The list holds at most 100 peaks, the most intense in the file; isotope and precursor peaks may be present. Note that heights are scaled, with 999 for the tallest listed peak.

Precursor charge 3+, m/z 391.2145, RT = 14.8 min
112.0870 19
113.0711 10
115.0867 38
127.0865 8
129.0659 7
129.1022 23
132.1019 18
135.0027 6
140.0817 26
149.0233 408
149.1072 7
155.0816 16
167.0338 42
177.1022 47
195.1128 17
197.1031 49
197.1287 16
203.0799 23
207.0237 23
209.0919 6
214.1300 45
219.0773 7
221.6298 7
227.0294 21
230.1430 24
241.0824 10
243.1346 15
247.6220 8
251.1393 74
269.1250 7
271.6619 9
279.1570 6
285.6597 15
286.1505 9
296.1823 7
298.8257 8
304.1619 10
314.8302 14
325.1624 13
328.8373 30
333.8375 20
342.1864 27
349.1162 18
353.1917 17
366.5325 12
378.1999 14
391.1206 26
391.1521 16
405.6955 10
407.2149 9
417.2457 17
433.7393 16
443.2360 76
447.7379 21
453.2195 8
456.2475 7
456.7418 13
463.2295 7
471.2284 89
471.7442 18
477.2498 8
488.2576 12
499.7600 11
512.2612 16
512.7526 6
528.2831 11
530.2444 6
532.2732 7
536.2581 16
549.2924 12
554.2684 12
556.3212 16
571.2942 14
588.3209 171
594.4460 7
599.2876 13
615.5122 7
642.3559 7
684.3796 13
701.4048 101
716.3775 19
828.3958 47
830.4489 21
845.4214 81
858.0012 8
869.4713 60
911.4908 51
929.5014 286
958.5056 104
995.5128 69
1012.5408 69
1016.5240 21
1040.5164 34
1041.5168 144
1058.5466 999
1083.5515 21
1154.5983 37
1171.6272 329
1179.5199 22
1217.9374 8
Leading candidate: GRQEQRREL, almost certain, 99%
PTMs: none | Molecular formula: C46H82N20O16 | Error: -0.1 ppm | Matched intensity: 25% | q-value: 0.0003 | Protein match: Dimethyladenosine transferase (DIMT1, Q9UNQ2) | Location: 14-22 | Precursor neutral mass: 1170.622 Da
Annotated peaks: 132.10 [y1], 417.25 [y3], 701.40 [y5], 830.45 [y6], 958.51 [y7], 214.13 [b2], 342.19 [b3], 471.23 [b4], 599.29 [b5], 378.20 [b6++], 911.49 [b7], 456.25 [b7++], 243.13 [y2-H2O], 556.32 [y4-NH3], 684.38 [y5-NH3], 407.21 [y6-NH3++], 549.29 [y8-NH3++], 197.10 [b2-NH3], 325.16 [b3-NH3], 453.22 [b4-H2O], 447.74 [b7-NH3++], 512.26 [b8-NH3++], 443.24 [a4], 571.29 [a5], 1171.63 [precursor], 112.09 [R-NH3 immonium]

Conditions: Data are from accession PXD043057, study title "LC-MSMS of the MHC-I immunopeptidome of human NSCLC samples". This sample is of Homo sapiens origin. Sample details: material: lung tumor tissue; clinical group: non-small cell lung carcinoma; extract: MHC class I immunoprecipitation (W6/32), eluted peptides. No protease digestion was performed before the peptides were measured. Which instrument? orbitrap.